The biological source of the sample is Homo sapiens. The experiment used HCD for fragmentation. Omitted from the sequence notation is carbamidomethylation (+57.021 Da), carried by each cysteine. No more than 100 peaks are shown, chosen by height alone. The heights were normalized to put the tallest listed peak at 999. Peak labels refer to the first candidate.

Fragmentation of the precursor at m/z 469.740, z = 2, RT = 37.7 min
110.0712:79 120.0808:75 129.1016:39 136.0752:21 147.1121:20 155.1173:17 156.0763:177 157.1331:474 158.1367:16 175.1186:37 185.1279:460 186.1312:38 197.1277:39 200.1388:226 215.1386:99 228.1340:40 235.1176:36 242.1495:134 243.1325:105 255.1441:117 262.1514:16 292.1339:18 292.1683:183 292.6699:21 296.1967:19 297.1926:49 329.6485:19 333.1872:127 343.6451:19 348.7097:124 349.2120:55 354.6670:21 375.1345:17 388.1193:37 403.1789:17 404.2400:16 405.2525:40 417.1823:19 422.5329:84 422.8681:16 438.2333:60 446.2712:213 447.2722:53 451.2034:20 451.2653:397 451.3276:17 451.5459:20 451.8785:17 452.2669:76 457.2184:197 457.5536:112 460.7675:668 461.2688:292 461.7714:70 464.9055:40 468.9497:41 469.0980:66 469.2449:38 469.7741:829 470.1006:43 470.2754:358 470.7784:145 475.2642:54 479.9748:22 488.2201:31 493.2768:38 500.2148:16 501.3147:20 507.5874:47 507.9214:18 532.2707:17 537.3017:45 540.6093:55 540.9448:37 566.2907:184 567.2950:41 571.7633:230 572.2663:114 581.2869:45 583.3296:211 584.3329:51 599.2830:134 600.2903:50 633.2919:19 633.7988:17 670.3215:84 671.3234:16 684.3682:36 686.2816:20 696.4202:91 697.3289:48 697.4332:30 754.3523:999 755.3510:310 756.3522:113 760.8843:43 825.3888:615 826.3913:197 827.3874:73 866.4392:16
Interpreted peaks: 156.0763 = y1 +H, 255.1441 = y2 +V, 451.2653 = y4 +PV, 566.2907 = y5 +D, 697.3289 = y6 +M, 754.3523 = y7 +G, 825.3888 = y8 +A, 185.1279 = b2 +IA, 242.1495 = b3 +G, 488.2201 = b5 +MD, 157.1331 = a2, 197.1277 = internal PV, 296.1967 = internal PVV, 375.1345 = internal AGMD, 110.0712 = H immonium, 158.1367 = a2 13C, 186.1312 = b2 13C, 567.2950 = y5 13C, 755.3510 = y7 13C, 756.3522 = y7 13C2, 826.3913 = y8 13C, 827.3874 = y8 13C2
Best match: IAGMDPVVH
Chance of being right: 99%
PTMs: none
Chemical formula: C41H67N11O12S
Share of listed intensity explained: 41%
Bonds covered: 7 of 8
Neutral mass: 937.465 Da
Order not fixed by the main ion series: P6-V7